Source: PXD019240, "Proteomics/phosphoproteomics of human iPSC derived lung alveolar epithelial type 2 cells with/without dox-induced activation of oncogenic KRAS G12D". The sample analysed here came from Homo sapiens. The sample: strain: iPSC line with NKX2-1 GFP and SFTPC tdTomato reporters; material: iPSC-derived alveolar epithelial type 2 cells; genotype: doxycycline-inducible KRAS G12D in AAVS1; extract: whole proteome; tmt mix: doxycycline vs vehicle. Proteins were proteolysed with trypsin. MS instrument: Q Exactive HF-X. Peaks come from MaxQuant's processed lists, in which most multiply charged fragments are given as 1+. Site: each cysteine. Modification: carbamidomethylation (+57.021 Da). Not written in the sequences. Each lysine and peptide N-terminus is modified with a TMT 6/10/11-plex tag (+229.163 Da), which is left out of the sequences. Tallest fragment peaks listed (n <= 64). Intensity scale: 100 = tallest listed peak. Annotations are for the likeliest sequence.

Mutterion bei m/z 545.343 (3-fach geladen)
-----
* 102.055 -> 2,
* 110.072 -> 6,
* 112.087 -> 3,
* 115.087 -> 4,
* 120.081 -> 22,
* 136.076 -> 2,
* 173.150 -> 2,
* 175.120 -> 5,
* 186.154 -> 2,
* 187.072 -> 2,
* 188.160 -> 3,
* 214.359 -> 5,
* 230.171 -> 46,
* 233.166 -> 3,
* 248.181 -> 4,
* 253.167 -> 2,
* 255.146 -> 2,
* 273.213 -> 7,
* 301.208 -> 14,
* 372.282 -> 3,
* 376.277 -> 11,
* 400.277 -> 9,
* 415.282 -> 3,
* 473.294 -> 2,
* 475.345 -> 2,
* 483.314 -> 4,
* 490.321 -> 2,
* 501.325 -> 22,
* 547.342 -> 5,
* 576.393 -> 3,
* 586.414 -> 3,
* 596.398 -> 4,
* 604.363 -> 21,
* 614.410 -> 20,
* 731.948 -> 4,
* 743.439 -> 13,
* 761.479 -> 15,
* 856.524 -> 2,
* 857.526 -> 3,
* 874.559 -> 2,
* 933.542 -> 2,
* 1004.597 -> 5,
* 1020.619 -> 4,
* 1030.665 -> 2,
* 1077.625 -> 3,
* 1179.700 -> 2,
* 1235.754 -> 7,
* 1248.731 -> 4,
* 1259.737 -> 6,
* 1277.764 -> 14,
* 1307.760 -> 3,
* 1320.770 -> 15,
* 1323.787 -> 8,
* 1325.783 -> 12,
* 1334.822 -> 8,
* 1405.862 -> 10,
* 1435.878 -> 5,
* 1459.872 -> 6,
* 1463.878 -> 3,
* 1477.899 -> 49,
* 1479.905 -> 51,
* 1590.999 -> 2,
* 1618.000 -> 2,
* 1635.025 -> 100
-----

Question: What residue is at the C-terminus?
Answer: Residue: lysine (K).

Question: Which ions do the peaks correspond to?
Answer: 112.087 immonium R-17 | 120.081 immonium F | 230.171 cleaved tag | 273.213 a1 | 301.208 b1 | 372.282 a2 | 376.277 y1 | 400.277 b2 | 473.294 y2-17 | 483.314 b3-18 | 490.321 y2 | 501.325 b3 | 547.342 y3 | 586.414 a4 | 596.398 b4-18 | 604.363 y4 | 614.410 b4 | 743.439 y5-17 | 761.479 b5 | 856.524 y6-17 | 874.559 b6 | 1020.619 y7 | 1030.665 b7

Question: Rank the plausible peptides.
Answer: AVTIFIRGGNK [99%]

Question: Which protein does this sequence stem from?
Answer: T-complex protein 1 subunit epsilon (CCT5, P48643), residues 382 to 392.

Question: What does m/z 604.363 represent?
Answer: The peak at m/z 604.363 is assigned to y4, which represents the last 4 residues (GGNK), charge 1+.

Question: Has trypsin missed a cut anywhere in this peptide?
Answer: The chain stayed uncut after R7, which makes 1.

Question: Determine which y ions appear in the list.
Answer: y1, y2, y3, y4 and y7.